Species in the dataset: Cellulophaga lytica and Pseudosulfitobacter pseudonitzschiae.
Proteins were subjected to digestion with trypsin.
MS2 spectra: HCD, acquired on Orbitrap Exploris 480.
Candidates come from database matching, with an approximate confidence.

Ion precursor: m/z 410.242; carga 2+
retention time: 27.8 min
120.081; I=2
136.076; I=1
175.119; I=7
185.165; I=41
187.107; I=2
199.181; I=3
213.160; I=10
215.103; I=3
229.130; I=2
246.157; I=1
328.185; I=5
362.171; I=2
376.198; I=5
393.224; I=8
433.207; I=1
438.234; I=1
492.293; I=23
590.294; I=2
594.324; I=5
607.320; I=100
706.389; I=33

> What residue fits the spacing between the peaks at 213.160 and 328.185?
Here the gap is 115.025, a match for aspartate (D) with its residue mass of 115.027.

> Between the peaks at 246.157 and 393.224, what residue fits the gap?
Spacing 147.067 -> phenylalanine (F), residue mass 147.068.

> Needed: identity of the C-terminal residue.
R = arginine.

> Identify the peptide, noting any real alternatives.
IVDVFAR
ID confidence: firm, 98%

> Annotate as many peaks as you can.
{"immonium F": 120.081, "y1": 175.119, "a2": 185.165, "internal VD-28": 187.107, "b2": 213.160, "internal VD": 215.103, "y2-17": 229.130, "y2": 246.157, "b3": 328.185, "internal DVF": 362.171, "y3-17": 376.198, "y3": 393.224, "internal DVFA": 433.207, "y4": 492.293, "y5-17": 590.294, "y5": 607.320, "y6": 706.389}

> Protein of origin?
GTP cyclohydrolase 1 (folE, F0RCU0, Cellulophaga lytica), residues 118 to 124 (not unique: other genes encoding it, 1).

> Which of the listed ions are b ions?
b2 and b3.

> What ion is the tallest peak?
m/z 607.320 = y5; the last 5 residues (DVFAR), charge 1+.